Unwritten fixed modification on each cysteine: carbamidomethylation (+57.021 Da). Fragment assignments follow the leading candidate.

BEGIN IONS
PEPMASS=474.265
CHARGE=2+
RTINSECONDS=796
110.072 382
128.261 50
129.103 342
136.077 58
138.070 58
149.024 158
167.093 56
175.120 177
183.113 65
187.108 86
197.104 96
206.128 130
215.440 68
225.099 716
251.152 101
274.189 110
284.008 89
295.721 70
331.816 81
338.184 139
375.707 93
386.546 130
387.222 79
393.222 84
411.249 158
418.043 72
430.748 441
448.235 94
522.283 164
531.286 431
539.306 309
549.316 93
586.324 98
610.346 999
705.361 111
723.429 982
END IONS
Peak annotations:
mz,ion
610.35,y_5+
723.43,y_6+
225.10,b_2+
430.75,y_7++
110.07,immonium H
539.31,y_4+
175.12,y_1+
522.28,y_4-NH3+
411.25,y_3+
338.18,b_3+
274.19,y_2+
251.15,int HL
197.10,a_2+
Ranked matches:
* SHLAQHVR [very high]
Calculated monoisotopic mass: 946.5097 Da
Intensity explained: 65%
Cleavages seen: 7 of 7
Order not shown by the fragments: none

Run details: Sample source (organism): Homo sapiens. Fragment ions were generated by HCD.